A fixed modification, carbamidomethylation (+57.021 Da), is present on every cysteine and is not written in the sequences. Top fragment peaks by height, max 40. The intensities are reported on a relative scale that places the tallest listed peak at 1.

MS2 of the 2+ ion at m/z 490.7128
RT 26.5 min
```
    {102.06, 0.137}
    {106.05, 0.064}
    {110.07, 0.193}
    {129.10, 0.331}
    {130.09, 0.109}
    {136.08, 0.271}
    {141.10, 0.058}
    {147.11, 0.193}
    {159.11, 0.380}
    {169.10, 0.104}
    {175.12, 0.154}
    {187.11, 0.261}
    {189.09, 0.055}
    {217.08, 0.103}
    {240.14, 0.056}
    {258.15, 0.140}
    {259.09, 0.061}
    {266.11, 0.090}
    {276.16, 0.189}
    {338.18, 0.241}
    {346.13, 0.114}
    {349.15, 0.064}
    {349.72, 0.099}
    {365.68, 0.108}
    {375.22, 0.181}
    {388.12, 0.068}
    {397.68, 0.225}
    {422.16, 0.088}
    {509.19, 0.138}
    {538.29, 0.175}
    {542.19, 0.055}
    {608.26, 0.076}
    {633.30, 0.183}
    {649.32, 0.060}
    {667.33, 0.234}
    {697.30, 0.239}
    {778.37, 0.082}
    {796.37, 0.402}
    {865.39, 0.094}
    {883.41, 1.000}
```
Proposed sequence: EGPPM(ox)DYR
How sure: 0.99
PTMs: oxidation on M5
Chemical formula: C41H61N11O15S
Monoisotopic mass: 979.4069 Da
Error: +4.2 ppm
Share of listed intensity explained: 25%
From protein: RNA-binding protein 6 (RBM6, P78332)
Observed mass: 979.411 Da
Fragment matches: {"y1": 175.12, "y2": 338.18, "y5": 697.30, "y5++": 349.15, "y6++": 397.68, "y5-CH4SO": 633.30, "y6-CH4SO++": 365.68, "b3-H2O": 266.11, "a1": 102.06, "imm(Y)": 136.08}

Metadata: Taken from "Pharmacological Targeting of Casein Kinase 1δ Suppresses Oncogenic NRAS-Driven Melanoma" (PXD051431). In terms of species, the sample is from Homo sapiens. Sample conditions: strain: SK-MEL-103; material: cells; treatment: bait: empty vector (FLAG-S); extract: tandem affinity purification (anti-FLAG then S-protein). Digestion protease: trypsin. Spectra from Q Exactive, fragmentation method HCD.